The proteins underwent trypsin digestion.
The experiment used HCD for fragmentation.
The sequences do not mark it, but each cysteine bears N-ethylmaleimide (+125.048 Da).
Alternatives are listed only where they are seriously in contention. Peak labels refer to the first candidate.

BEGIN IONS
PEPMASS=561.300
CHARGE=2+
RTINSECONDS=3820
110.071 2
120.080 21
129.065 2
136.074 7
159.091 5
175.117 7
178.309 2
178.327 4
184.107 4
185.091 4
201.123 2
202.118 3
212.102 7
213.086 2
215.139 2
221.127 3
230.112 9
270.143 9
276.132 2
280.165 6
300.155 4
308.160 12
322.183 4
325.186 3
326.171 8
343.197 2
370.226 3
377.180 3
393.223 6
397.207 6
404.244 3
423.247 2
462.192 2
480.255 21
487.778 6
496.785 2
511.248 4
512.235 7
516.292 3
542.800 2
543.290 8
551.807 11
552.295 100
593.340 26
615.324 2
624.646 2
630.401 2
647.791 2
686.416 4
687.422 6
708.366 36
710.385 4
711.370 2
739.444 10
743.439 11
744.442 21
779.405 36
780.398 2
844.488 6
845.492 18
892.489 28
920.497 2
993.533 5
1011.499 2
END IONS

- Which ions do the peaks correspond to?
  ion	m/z
y1 +R	175.117
y2 +F	322.183
y3 +A	393.223
y4 +S	480.255
y5 +L	593.340
y6 +D	708.366
y7 +A	779.405
y8 +L	892.489
y9 +T	993.533
b2 +QT	230.112
b3 +L	343.197
b2-H2O	212.102
b2-NH3	213.086
b3-H2O	325.186
b3-NH3	326.171
b4-NH3	397.207
b5-H2O	511.248
b5-NH3	512.235
b7-H2O	711.370
a2	202.118
precursor-H2O++	552.295
internal LS	201.123
internal TL	215.139
internal LAD	300.155
Imm-F	120.080

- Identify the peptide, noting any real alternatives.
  {"QTLADLSAFR": 0.99}

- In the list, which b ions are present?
  b2 and b3.